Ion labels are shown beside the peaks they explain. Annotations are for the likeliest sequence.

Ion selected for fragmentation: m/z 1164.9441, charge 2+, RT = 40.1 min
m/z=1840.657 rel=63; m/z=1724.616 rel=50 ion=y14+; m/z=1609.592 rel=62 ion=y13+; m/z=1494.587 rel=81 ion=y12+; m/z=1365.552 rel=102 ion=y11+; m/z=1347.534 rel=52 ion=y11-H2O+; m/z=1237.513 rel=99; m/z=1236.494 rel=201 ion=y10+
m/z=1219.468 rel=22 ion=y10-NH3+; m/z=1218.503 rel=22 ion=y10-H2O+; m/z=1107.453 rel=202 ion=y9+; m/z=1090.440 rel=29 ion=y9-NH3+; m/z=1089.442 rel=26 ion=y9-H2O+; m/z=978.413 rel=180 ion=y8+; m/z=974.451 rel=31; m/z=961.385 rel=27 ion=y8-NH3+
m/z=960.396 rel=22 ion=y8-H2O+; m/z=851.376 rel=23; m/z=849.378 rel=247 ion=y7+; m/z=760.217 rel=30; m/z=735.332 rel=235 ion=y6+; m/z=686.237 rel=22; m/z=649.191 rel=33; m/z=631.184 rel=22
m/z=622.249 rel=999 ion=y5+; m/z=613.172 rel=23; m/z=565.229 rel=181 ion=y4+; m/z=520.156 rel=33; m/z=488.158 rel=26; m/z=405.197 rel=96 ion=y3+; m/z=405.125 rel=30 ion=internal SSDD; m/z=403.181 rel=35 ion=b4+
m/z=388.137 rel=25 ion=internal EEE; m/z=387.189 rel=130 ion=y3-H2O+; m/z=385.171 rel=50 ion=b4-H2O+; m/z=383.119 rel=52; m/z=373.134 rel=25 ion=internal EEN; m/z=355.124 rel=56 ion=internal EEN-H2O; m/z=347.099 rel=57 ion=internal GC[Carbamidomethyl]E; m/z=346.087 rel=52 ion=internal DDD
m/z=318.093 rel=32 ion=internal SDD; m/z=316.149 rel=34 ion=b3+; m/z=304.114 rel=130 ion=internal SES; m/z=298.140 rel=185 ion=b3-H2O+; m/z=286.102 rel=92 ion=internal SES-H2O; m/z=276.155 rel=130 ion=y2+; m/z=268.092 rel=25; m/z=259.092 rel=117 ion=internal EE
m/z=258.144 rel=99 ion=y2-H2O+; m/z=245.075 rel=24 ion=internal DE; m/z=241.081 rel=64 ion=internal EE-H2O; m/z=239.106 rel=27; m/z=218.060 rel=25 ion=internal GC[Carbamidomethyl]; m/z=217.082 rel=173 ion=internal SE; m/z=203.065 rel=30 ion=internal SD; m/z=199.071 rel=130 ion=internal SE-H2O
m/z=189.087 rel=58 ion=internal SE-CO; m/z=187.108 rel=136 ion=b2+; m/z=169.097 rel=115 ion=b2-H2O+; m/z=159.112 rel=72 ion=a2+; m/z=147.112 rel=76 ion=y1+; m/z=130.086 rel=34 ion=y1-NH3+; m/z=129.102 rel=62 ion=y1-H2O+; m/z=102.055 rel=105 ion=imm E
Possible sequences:
1. VSESSDDDEEEEENIGC[Carbamidomethyl]EEK (prob. 99%)
Modifications: carbamidomethylation on C17 | Chemical formula: C89H137N23O48S | Precursor mass error: +1.3 ppm | Backbone bonds with an ion: 17 of 19 | Taxon: Homo sapiens | Stretches of unproven order: V1-S2, S5-D6

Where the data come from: The sample is from Homo sapiens. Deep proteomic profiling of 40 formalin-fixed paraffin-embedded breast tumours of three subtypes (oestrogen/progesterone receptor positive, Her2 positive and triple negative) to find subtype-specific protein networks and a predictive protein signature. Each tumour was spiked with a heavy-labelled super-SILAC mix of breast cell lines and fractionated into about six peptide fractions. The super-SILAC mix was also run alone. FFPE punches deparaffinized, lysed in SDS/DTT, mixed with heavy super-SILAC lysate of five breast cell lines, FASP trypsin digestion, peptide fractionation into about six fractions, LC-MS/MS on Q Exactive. Experimental condition: material: breast tumour tissue (FFPE) spiked with super-SILAC mix. For these spectra the fragmentation method was HCD.